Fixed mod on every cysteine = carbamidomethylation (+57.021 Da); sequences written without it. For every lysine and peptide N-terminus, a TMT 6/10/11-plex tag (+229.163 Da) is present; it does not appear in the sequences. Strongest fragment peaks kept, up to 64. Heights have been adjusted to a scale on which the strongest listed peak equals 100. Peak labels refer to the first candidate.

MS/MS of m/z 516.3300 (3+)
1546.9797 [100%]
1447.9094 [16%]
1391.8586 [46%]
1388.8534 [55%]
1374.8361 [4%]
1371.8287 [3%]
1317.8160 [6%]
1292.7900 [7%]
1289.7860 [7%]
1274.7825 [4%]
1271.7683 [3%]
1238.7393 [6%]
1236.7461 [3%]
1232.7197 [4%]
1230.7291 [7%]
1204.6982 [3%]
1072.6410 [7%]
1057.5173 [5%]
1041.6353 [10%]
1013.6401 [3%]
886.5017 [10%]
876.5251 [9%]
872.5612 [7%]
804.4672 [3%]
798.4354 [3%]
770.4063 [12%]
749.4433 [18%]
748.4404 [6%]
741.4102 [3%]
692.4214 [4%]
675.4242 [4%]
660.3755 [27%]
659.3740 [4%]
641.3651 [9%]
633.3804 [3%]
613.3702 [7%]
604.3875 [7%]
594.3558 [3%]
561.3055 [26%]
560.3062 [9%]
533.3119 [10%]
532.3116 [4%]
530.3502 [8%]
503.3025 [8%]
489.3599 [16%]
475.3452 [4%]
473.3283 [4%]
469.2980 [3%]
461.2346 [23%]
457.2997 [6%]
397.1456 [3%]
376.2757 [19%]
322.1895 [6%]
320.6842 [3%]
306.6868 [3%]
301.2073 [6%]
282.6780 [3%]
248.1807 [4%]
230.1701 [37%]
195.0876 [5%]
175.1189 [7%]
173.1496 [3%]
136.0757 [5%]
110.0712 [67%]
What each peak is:
376.2757,y1
475.3452,y2
604.3875,y3
675.4242,y4
804.4672,y5
872.5612,b4
1072.6410,b6
886.5017,y6-NH3
1546.9797,p
230.1701,cleaved tag
Candidates:
* GKVEAEVK (prob. 85%)
Modified residues: only the fixed ones
Calculated mass: 1545.9699 Da
Explained intensity: 27%
Backbone bonds with an ion: 5 of 7
From protein: Structural maintenance of chromosomes protein 4 (SMC4, Q9NTJ3)
Location: 878-885
Species: Homo sapiens
Measured neutral mass: 1545.968 Da
Termini: one end was not made by the enzyme

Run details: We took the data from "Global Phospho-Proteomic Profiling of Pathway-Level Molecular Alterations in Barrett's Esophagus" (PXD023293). Sample origin: Homo sapiens. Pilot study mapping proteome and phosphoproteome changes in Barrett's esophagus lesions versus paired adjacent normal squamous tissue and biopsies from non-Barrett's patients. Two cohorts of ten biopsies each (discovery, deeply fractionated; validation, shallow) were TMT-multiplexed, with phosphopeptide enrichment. The peptides result from digestion with trypsin. Note that the instrument was Q Exactive HF-X. Fragments with a clear isotope pattern were recalculated as singly charged ions.